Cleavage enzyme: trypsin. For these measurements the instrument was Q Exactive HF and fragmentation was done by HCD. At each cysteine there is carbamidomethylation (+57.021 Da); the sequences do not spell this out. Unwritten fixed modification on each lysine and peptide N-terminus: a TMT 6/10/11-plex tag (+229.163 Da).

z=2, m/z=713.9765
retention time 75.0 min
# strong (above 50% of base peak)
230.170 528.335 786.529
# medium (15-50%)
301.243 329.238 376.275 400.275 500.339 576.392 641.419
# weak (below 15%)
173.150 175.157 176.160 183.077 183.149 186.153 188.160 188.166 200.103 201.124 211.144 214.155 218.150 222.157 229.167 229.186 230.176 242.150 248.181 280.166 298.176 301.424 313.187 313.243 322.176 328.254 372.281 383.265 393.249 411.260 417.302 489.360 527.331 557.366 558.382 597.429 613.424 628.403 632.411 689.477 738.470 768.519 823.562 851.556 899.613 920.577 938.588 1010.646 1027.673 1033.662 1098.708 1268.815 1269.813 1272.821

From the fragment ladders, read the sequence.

The precursor ion (m/z 713.9765, charge 2+) has a neutral mass of 1425.938 Da.

The y-ion series, read from the C-terminus, with a start of 19.018 (water plus a proton):
y1 376.275: +357.257 = K(+229.16)
y2 489.360: +113.085 = L/I
y3 576.392: +87.032 = S
y4 689.477: +113.085 = L/I
y5 786.529: +97.052 = P
y6 899.613: +113.084 = L/I
y7 1027.673: +128.060 = Q
y8 1098.708: +71.035 = A
Remainder from the last y ion to MH+: 328.24 = V with the terminal +229.16

b ions: N-terminus first, starting mass one proton (1.007):
b1 329.238: +328.231 = V with the terminal +229.16
b2 400.275: +71.037 = A
b3 528.335: +128.060 = Q
b4 641.419: +113.084 = L/I
b5 738.470: +97.051 = P
b6 851.556: +113.086 = L/I
b7 938.588: +87.032 = S
The gap from the last b ion to the whole peptide (MH+, less water) is 470.35, which corresponds to a gap (could be K(+229.16) + L/I, in either order)

Answer: the peptide is VAQLPLSLK, with calculated mass 1425.932 Da. The ladders do not distinguish L from I.

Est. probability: 99%
Ions assigned:
183.149 internal-LP-CO
200.103 internal-AQ
201.124 internal-LS
211.144 internal-LP
214.155 internal-QL-CO
230.170 cleaved tag
242.150 internal-QL
280.166 internal-PLS-H2O
298.176 internal-PLS
301.243 a1
313.187 internal-AQL
329.238 b1
372.281 a2
376.275 y1
400.275 b2
411.260 internal-LPLS
489.360 y2
500.339 a3
528.335 b3
558.382 y3-H2O
576.392 y3
613.424 a4
641.419 b4
689.477 y4
738.470 b5
768.519 y5-H2O
786.529 y5
823.562 a6
851.556 b6
899.613 y6
920.577 b7-H2O
938.588 b7
1010.646 y7-NH3
1027.673 y7
1033.662 b8-H2O
1098.708 y8